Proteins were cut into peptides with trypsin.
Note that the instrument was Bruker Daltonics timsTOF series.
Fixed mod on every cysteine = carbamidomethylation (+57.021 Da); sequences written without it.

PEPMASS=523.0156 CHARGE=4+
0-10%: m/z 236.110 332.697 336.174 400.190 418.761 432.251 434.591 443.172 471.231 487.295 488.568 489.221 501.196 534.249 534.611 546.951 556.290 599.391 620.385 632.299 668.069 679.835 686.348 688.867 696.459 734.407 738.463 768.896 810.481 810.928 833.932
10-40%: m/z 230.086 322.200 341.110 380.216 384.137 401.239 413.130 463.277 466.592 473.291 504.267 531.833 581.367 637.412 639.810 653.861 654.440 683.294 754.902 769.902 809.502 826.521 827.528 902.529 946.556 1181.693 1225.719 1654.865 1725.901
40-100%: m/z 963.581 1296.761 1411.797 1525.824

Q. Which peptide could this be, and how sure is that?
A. SEFAENDAYVHATPLIRR
Match confidence: very high

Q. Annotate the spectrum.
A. {"654.440": "y_5", "826.521": "y_7", "963.581": "y_8", "531.833": "y_9(2+)", "1225.719": "y_10", "1296.761": "y_11", "1411.797": "y_12", "1525.824": "y_13", "1654.865": "y_14", "1725.901": "y_15", "637.412": "y_5-NH3", "738.463": "y_6-NH3", "809.502": "y_7-NH3", "946.556": "y_8-NH3", "473.291": "y_8-H2O(2+)", "754.902": "y_13-NH3(2+)"}

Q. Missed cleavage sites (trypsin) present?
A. Yes: after R17 (1 in all).

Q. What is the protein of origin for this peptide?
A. Dihydrolipoyllysine-residue acetyltransferase component of pyruvate dehydrogenase complex (aceF, P06959, Escherichia coli), residues 318 to 335.

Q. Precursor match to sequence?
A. Error in ppm: -2.7 (calculated m/z 523.0170).

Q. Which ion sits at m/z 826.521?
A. The peak at m/z 826.521 comes from y_7, that is, the last 7 residues (ATPLIRR), charge 1+.